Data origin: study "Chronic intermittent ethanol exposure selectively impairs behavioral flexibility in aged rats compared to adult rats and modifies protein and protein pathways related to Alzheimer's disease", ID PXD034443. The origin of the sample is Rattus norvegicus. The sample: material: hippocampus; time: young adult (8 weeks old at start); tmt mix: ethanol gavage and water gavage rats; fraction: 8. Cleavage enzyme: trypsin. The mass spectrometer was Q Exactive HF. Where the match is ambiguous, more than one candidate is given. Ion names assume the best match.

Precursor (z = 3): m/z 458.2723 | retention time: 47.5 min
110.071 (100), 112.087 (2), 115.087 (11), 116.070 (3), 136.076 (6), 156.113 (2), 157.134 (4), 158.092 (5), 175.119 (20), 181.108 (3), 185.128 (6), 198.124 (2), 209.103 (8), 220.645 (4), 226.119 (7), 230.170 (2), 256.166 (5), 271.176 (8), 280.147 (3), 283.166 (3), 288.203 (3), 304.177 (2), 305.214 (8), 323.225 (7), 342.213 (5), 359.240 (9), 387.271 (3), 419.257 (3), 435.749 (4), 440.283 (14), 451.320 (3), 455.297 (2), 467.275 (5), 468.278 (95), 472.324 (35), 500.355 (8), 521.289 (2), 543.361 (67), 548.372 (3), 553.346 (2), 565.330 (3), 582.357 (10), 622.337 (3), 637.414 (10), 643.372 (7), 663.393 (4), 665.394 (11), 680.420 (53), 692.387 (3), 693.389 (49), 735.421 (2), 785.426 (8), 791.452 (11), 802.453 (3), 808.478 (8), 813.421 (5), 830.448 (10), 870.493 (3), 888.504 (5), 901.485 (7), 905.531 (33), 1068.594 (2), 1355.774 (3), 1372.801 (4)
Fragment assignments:
| m/z | ion |
|---|---|
| 175.119 | y1 +R |
| 288.203 | y2 +L |
| 359.240 | y3 +A |
| 472.324 | y4 +L |
| 543.361 | y5 +A |
| 680.420 | y6 +H |
| 808.478 | y7 +Q |
| 905.531 | y8 +P |
| 468.278 | b1 +[TMTpro]-Y |
| 565.330 | b2 +P |
| 693.389 | b3 +Q |
| 830.448 | b4 +H |
| 901.485 | b5 +A |
| 158.092 | y1-17 |
| 271.176 | y2-17 |
| 342.213 | y3-17 |
| 455.297 | y4-17 |
| 663.393 | y6-17 |
| 791.452 | y7-17 |
| 888.504 | y8-17 |
| 813.421 | b4-17 |
| 440.283 | a1 |
| 665.394 | a3 |
| 802.453 | a4 |
| 1372.801 | precursor |
| 157.134 | internal-AL-28 |
| 181.108 | internal-HA-28 |
| 185.128 | internal-AL |
| 198.124 | internal-PQ-28 |
| 209.103 | internal-HA |
| 226.119 | internal-PQ |
| 256.166 | internal-ALA |
| 110.071 | imm. H |
| 112.087 | imm. R-17 |
| 136.076 | imm. Y |
| 305.214 | tag ion |
Interpretation: [TMTpro]-YPQHALALR (0.99)
Elemental formula: C57[13C]7H102N16[15N]2O15; Monoisotopic mass: 1371.7948 Da; Precursor error: +0.2 ppm; Share of listed intensity explained: 84%; Neutral mass: 1371.795 Da